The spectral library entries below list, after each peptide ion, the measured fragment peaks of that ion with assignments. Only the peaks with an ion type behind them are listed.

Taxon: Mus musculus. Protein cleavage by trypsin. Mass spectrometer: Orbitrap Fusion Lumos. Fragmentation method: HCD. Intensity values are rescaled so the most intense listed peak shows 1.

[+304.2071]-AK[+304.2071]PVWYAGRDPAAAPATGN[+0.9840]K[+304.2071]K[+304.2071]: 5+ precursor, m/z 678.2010
305.215   0.63 (tag ion) | 348.257   0.15 (a1) | 376.253   0.25 (b1) | 404.779   0.36 (b2^2) | 442.315   0.72 (y2^2) | 451.320   1.00 (y1)
502.842   0.28 (b4^2) | 528.339   0.17 (y4^2) | 578.863   0.26 (y5^2) | 585.006   0.51 (b10^3) | 595.881   0.26 (b5^2) | 662.909   0.56 (y7^2)
688.395   0.24 (b14^3) | 817.992   0.25 (y11^2) | 835.456   0.15 (b19^3) | 868.494   0.26 (b10-17^2) | 877.009   0.24 (b10^2) | 883.620   0.16 (y2)
996.575   0.35 (b13^2) | 1032.087   0.41 (b14^2) | 1252.682   0.18 (b19^2)
Match confidence: 0.99

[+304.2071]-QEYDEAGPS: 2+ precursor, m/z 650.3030
102.055   0.05 (E immonium) | 136.076   0.10 (Y immonium) | 155.082   0.24 (GP internal) | 185.092   0.07 (y2-18) | 203.103   1.00 (y2) | 242.114   0.18 (y3-18)
245.077   0.08 (DE internal) | 260.124   0.21 (y3) | 279.098   0.04 (YD internal) | 305.215   0.06 (tag ion) | 331.162   0.02 (y4) | 405.278   0.06 (a1)
433.273   0.25 (b1) | 534.322   0.04 (a2) | 562.316   0.32 (b2) | 697.384   0.06 (a3) | 725.379   0.18 (b3) | 822.400   0.02 (b4-18)
840.407   0.55 (b4) | 941.454   0.12 (a5) | 951.433   0.03 (b5-18) | 969.449   0.49 (b5) | 1012.493   0.06 (a6) | 1040.487   0.23 (b6)
1069.511   0.02 (a7) | 1079.497   0.02 (b7-18) | 1097.508   0.22 (b7)
Match confidence: 0.99

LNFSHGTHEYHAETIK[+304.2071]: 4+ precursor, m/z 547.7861
110.071   0.38 (H immonium) | 120.081   0.06 (F immonium) | 211.108   0.08 (b2-17) | 228.135   0.15 (b2) | 305.215   0.11 (tag ion) | 451.320   1.00 (y1)
501.801   0.05 (y6^2) | 564.405   0.23 (y2) | 576.297   0.04 (y12^3) | 662.297   0.04 (b11^2) | 665.454   0.24 (y3) | 716.381   0.04 (y9^2)
776.486   0.05 (y4-18) | 794.496   0.15 (y4) | 795.415   0.10 (y11^2) | 863.946   0.04 (y12^2) | 865.531   0.14 (y5)
Match confidence: 0.99

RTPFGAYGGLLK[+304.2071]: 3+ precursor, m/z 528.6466
120.081   0.03 (F immonium) | 136.076   0.30 (Y immonium) | 143.118   0.03 (GL-28 internal) | 171.113   0.01 (GL internal) | 221.092   0.03 (YG internal) | 228.135   0.02 (GGL internal)
241.130   0.01 (b2-17) | 258.156   0.02 (b2) | 278.114   0.03 (YGG internal) | 282.706   0.06 (y2^2) | 305.214   0.06 (tag ion) | 315.673   0.02 (b6^2)
397.204   0.02 (b7^2) | 416.709   0.01 (b8-18^2) | 425.714   0.07 (b8^2) | 451.320   1.00 (y1) | 454.225   0.02 (b9^2) | 474.285   0.01 (a4)
502.277   0.02 (b4) | 559.299   0.09 (b5) | 564.405   0.56 (y2) | 602.341   0.08 (a6) | 630.337   0.31 (b6) | 677.491   0.03 (y3)
734.511   0.03 (y4) | 765.405   0.07 (a7) | 791.532   0.06 (y5) | 793.401   0.06 (b7) | 822.427   0.03 (a8) | 850.422   0.06 (b8)
879.449   0.16 (a9) | 890.415   0.02 (b9-17) | 907.443   0.65 (b9) | 992.533   0.35 (a10) | 1020.527   0.20 (b10)
Match confidence: 0.99